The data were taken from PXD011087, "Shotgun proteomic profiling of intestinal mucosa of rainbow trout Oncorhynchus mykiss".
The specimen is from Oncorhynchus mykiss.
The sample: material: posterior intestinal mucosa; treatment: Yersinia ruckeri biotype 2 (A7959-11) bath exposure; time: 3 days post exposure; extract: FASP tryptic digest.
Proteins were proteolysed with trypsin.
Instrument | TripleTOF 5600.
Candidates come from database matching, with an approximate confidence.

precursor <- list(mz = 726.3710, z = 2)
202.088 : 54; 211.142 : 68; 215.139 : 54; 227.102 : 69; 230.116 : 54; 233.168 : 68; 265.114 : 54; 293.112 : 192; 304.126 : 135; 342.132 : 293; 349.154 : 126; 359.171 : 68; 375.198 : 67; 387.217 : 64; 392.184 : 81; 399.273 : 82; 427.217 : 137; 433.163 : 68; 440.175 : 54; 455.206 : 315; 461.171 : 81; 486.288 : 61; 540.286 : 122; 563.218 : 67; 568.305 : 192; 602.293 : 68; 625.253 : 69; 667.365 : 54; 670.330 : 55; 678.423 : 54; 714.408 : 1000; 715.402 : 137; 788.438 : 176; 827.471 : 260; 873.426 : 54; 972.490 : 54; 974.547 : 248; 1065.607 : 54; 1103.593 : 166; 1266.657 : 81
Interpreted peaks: 349.154 -> b3; 461.171 -> b4-NH3; 625.253 -> b5; 714.408 -> y6; 827.471 -> y7; 974.547 -> y8; 1103.593 -> y9; 1266.657 -> y10
Possible sequences:
* ANYEFIPEDILK [highly likely, 90%]
Formula: C68H102N14O21
Error: -4.8 ppm
Matched intensity: 39%
Neutral mass: 1450.727 Da